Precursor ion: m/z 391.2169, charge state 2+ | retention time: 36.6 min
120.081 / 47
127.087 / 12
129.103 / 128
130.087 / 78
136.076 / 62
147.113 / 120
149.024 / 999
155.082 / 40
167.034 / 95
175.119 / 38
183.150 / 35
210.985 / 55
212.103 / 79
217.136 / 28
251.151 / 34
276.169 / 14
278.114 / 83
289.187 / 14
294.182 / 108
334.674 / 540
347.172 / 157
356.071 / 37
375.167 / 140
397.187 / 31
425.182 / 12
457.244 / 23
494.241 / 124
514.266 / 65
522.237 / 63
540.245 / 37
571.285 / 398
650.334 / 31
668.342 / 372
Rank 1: IPGGYFK - 99%
Modifications: none; Molecular formula: C39H56N8O9; Error: +2.8 ppm; Explained intensity: 59%; Cleavages seen: 6 of 6; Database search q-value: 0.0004; Observed mass: 780.419 Da; Order taken from the database: none
Fragment assignments: 120.081 (Imm-F), 127.087 (int PG-CO), 129.103 (y1-H2O), 130.087 (y1-NH3), 136.076 (Imm-Y), 147.113 (y1), 155.082 (int PG), 183.150 (a2), 212.103 (int PGG), 276.169 (y2-H2O), 278.114 (int GGY), 294.182 (y2), 334.674 (y6^2+), 375.167 (int PGGY), 425.182 (int GGYF), 457.244 (y3), 514.266 (y4), 522.237 (int PGGYF), 571.285 (y5), 668.342 (y6)

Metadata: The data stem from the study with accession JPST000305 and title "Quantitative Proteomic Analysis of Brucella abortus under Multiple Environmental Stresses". Sample source (organism): Brucella abortus. Sample details: strain: 104-M; material: cells. For digestion, trypsin was used. Analysis was carried out on Q Exactive.